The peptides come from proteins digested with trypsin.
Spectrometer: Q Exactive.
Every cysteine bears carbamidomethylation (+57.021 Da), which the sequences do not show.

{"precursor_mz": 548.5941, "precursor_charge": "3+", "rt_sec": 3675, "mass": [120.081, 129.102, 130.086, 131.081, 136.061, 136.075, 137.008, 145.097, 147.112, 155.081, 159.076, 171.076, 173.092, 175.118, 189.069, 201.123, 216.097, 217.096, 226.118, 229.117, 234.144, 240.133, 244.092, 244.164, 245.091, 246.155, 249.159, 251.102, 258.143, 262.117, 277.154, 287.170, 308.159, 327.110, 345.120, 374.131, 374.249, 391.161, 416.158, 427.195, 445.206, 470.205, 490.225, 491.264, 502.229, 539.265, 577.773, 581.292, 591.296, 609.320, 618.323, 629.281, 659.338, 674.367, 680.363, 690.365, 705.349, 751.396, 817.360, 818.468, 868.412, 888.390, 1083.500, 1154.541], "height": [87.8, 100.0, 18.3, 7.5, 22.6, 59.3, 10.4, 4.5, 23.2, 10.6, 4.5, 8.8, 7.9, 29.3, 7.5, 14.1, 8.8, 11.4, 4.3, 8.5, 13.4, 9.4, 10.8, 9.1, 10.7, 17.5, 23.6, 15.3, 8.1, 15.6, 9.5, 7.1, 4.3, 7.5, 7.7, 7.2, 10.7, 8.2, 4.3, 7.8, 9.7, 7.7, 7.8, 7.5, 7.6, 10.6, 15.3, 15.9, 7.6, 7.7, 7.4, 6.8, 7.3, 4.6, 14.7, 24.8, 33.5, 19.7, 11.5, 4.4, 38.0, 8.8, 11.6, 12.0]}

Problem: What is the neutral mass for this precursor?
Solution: Evaluating 3 × (m/z − 1.00728) gives 1642.760 Da.

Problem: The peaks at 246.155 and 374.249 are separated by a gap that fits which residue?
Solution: gap=128.094; residue=lysine (K); residue mass=128.095

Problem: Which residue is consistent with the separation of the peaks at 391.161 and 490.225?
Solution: For a gap of 99.064, the match is valine (V), with residue mass 99.068.

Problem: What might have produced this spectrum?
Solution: FNEVASQYSEDKAR (near certain)

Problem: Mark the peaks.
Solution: imm. F (120.08); imm. Y (136.08); y1 (175.12); int. VAS-H2O (240.13); b2-NH3 (245.09); y2 (246.16); int. VAS (258.14); b2 (262.12); b3-NH3 (374.13); y3 (374.25); b3 (391.16); b4 (490.23); y10(2+) (577.77); y5 (618.32); y6 (705.35); y7 (868.41); y9 (1083.50); y10 (1154.54)

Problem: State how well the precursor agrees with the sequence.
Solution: Expected m/z 548.5935; deviation +1.1 ppm.

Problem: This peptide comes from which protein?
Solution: Peptidyl-prolyl cis-trans isomerase (EGK_20629, G7NS38, Macaca mulatta), residues 64 to 77; it is shared, with other genes numbering 1.